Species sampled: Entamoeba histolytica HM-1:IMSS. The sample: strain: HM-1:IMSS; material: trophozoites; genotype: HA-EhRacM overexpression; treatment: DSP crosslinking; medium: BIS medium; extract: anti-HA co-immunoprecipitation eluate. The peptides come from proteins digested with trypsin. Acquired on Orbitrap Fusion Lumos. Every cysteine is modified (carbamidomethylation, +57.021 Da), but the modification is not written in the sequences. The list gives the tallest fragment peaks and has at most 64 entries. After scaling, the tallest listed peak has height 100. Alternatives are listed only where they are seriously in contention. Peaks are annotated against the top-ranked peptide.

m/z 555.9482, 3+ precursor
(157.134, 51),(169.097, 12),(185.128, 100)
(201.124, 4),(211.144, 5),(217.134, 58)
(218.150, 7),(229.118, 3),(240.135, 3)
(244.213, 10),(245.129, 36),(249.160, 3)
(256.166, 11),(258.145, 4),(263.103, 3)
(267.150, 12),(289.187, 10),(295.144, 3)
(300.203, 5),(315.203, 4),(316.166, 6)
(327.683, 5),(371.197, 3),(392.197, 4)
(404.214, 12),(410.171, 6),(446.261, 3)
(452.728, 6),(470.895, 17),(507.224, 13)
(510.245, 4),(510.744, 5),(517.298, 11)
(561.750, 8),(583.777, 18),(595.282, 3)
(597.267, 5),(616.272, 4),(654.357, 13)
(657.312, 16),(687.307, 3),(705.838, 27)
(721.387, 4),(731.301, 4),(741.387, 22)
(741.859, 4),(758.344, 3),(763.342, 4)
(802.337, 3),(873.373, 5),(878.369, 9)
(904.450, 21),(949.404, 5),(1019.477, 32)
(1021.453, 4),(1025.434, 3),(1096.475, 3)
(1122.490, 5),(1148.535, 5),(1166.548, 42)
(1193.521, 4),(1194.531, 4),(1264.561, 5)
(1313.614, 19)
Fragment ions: 218.15 -> y2 +AK, 289.19 -> y3 +A, 404.21 -> y4 +D, 517.30 -> y5 +L, 654.36 -> y6 +H, 327.68 -> y6^2, 741.39 -> y7 +S, 371.20 -> y7^2, 904.45 -> y8 +Y, 452.73 -> y8^2, 1019.48 -> y9 +D, 510.25 -> y9^2, 1166.55 -> y10 +F, 583.78 -> y10^2, 1313.61 -> y11 +F, 657.31 -> y11^2, 705.84 -> y12^2 +P, 470.90 -> y12^3, 185.13 -> b2 +IA, 256.17 -> b3 +A, 201.12 -> y2-17, 1148.54 -> y10-18, 157.13 -> a2, 169.10 -> internal AP, 217.13 -> internal PF-28, 229.12 -> internal LD, 240.14 -> internal AAP, 245.13 -> internal PF, 263.10 -> internal FD, 267.15 -> internal FF-28, 295.14 -> internal FF, 316.17 -> internal APF, 392.20 -> internal PFF, 410.17 -> internal FFD, 507.22 -> internal PFFD, 510.74 -> y9^2 isotope
Match: IAAPFFDYSHLDAAK, probability 0.99
Modified residues: none
Theoretical neutral mass: 1664.8199 Da
Bonds covered: 12 of 14
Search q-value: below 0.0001
Protein: Integral membrane protein (EHI_092680, B1N2N7)
Residues: 370-384
Taxon: Entamoeba histolytica